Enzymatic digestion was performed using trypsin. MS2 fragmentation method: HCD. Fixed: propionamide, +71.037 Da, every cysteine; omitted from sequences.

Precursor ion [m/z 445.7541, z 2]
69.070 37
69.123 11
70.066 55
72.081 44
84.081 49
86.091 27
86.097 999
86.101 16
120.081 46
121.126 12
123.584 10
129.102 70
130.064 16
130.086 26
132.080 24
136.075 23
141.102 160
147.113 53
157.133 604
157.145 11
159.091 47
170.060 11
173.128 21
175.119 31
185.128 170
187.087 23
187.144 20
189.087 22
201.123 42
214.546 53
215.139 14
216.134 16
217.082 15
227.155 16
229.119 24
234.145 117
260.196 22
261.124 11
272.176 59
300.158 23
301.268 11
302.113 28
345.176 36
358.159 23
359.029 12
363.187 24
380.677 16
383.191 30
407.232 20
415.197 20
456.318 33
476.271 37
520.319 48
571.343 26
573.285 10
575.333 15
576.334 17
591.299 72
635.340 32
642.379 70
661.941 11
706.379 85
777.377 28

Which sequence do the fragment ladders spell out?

The 2+ precursor at m/z 445.7541 corresponds to a neutral mass of 889.494 Da.

y series | from C-terminus | start H2O + H+ (19.018):
y1 147.113: +128.095 = K
y2 260.196: +113.083 = L/I
y3 407.232: +147.036 = M(+15.99)
y4 520.319: +113.087 = L/I
y5 635.340: +115.021 = D
y6 706.379: +71.039 = A
How far from the last y ion to MH+? 184.12 = possibly A + L/I (order not shown)

Combined: [184.12]ADLM(+15.99)LK. These steps give only the mass of each gap. Read L as L or I.

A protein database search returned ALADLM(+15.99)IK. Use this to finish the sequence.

AL accounts for the 184.12 gap (calc. 184.121).
Total: 889.494 Da calculated, 889.494 Da from the precursor.

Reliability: 99%
Peak identities: K-NH3 immonium (84.081), L/I immonium (86.097), y1-H2O (129.102), y1-NH3 (130.086), y1 (147.113), a2 (157.133), b2 (185.128), int(DL-CO) (201.123), int(DL) (229.119), y2 (260.196), int(LM(+15.99)) (261.124), int(LAD) (300.158), y3 (407.232), y4-CH4SO (456.318), y4 (520.319), y5-CH4SO (571.343), y5 (635.340), y6-CH4SO (642.379), y6 (706.379)
Probably co-isolated: IWDLESK, charge 2, m/z 445.73; its peaks: y2 (234.145), y3 (363.187), b3 (415.197), y4 (476.271), y5 (591.299), y6 (777.377)